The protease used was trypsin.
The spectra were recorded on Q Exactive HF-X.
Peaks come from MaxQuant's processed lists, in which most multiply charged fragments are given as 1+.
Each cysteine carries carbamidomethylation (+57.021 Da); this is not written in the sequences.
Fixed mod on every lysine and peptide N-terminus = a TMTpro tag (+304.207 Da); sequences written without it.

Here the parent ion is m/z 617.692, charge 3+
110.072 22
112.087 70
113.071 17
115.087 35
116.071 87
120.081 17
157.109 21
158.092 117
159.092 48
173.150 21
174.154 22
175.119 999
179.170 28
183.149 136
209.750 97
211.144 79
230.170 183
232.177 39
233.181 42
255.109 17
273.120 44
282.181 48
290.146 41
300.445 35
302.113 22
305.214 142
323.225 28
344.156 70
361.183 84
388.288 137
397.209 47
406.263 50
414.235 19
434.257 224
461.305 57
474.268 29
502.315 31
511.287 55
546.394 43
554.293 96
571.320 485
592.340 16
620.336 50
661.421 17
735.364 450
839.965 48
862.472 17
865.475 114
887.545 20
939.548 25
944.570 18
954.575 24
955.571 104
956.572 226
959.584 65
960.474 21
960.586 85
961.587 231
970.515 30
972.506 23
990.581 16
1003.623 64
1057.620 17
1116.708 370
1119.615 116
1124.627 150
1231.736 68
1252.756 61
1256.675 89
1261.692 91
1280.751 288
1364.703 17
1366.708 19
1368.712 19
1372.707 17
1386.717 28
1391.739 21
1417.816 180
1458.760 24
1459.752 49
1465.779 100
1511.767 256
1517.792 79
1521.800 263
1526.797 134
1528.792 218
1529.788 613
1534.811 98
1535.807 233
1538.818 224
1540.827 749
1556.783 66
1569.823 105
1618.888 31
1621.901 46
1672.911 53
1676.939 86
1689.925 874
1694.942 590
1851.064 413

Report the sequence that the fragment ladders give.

The precursor, m/z 617.692 with charge state 3+, has neutral mass 1850.054 Da.

The y-ion series, read from the C-terminus, with a start of 19.018 (water plus a proton):
y1 175.119: +156.101 = R
y2 290.146: +115.027 = D
y3 361.183: +71.037 = A
y4 474.268: +113.085 = L/I
y5 571.320: +97.052 = P
y6 1003.623: +432.303 = K(+304.21)
y7 1116.708: +113.085 = L/I
y8 1231.736: +115.028 = D
y9 1417.816: +186.080 = W
MH+ - last y ion: 433.25 = E with the terminal +304.21

b ladder, starting at 1.007 for a proton, read from the N-terminus:
b1 434.257: +433.250 = E with the terminal +304.21
b2 620.336: +186.079 = W
b3 735.364: +115.028 = D
b5 1280.751: +545.387 = perhaps K(+304.21) + L/I (order unknown)
b 1676.939: +396.188 = an unresolved gap
Remainder from the last b ion to MH+ minus water: 156.11 = R

Result: EWDLKPIADR, 1850.055 Da (calculated). The masses do not tell L from I, so that choice is not read from the ladders.

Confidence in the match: 99%
What each peak is:
112.087  R-NH3 immonium
157.109  y1-H2O
158.092  y1-NH3
159.092  W immonium
175.119  y1
273.120  y2-NH3
282.181  int(PIA)
290.146  y2
305.214  intact tag
344.156  y3-NH3
361.183  y3
397.209  int(PIAD)
406.263  a1
434.257  b1
474.268  y4
502.315  y6++
554.293  y5-NH3
571.320  y5
592.340  a2
620.336  b2
661.421  int(DLK)
735.364  b3
1003.623  y6
1116.708  y7
1231.736  y8
1252.756  a5
1280.751  b5
1417.816  y9
1676.939  b9
1851.064  p